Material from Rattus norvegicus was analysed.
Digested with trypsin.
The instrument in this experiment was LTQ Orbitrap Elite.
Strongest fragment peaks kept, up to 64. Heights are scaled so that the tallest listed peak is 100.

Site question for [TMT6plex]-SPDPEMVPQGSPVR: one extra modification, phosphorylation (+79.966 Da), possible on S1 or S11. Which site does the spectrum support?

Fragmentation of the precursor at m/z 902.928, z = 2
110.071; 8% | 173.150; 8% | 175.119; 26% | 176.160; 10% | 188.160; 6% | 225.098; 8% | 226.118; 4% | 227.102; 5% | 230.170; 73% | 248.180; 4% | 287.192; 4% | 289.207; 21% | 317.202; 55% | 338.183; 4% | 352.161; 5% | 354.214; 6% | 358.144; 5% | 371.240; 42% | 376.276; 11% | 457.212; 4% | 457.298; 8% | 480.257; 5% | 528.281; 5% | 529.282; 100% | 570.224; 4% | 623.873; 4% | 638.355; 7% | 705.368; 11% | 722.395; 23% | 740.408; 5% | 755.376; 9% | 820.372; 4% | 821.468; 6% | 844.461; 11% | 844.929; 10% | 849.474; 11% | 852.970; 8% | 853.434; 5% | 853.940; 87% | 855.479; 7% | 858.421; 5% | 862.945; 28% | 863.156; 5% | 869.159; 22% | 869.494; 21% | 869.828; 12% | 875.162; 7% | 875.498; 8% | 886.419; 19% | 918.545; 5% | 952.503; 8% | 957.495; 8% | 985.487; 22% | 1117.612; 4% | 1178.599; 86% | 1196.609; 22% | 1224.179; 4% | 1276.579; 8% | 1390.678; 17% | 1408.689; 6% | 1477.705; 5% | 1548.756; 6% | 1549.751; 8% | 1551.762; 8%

The site is S11, that is, [TMT6plex]-SPDPEMVPQGS[Phospho]PVR. S11 fits b1 at 317.202, b3 at 529.282 and b7 at 985.487; the alternative, S1, fails to.

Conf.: very high
Annotated peaks:
175.119	y1
226.118	int(PQ)
227.102	int(PE)
230.170	cleaved tag
289.207	a1
317.202	b1
354.214	y3-NH3
358.144	int(PEM)
371.240	y3
457.212	int(PEMV)
529.282	b3
570.224	int(PDPEM)
722.395	y7-H3PO4
755.376	b5
820.372	y7
821.468	y8-H3PO4
853.940	precursor-H3PO4^2
858.421	a6
886.419	b6
952.503	y9-H3PO4
957.495	a7
985.487	b7
1178.599	y11-H3PO4
1276.579	y11
1390.678	y13-H3PO4